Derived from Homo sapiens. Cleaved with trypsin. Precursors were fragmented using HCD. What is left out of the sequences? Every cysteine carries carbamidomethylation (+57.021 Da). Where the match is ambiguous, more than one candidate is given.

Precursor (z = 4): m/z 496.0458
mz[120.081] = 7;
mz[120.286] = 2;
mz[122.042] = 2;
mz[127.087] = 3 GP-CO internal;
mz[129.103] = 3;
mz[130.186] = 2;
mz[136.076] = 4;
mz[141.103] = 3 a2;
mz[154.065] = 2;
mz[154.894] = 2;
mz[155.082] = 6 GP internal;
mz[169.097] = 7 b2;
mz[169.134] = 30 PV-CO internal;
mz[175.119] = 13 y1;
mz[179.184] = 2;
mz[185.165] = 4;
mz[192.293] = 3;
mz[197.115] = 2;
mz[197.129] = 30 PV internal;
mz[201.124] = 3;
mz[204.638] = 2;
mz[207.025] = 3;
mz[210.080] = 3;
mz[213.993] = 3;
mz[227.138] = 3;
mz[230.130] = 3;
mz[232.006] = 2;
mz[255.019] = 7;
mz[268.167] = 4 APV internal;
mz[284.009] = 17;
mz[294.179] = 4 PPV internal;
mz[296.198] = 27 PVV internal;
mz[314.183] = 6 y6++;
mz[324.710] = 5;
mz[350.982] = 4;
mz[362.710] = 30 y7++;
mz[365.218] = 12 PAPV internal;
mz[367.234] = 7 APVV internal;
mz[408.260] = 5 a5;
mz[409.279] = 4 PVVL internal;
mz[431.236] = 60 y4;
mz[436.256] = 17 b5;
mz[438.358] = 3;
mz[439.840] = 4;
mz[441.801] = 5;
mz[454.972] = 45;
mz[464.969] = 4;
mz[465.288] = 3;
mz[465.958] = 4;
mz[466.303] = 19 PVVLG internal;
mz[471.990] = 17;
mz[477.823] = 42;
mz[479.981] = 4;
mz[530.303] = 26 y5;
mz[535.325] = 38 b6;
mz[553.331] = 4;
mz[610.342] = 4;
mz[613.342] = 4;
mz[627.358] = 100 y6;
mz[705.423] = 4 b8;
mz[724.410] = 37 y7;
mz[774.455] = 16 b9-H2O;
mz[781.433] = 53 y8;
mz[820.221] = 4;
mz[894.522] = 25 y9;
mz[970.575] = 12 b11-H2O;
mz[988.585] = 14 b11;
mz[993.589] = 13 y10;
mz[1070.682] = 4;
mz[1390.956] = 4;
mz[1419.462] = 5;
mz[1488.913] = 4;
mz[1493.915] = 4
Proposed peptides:
1. APAPVVLGSPVVLGPPVGQAR [99%]
Modifications: none
Calculated mass: 1980.1520 Da
Mass error: +1.0 ppm
Share of listed intensity explained: 71%
Protein's organism: Homo sapiens
Neutral mass: 1980.154 Da
Residues whose order the peaks leave open: A1-P2, A3-V5, L7-G8, S9-V11, G18-A20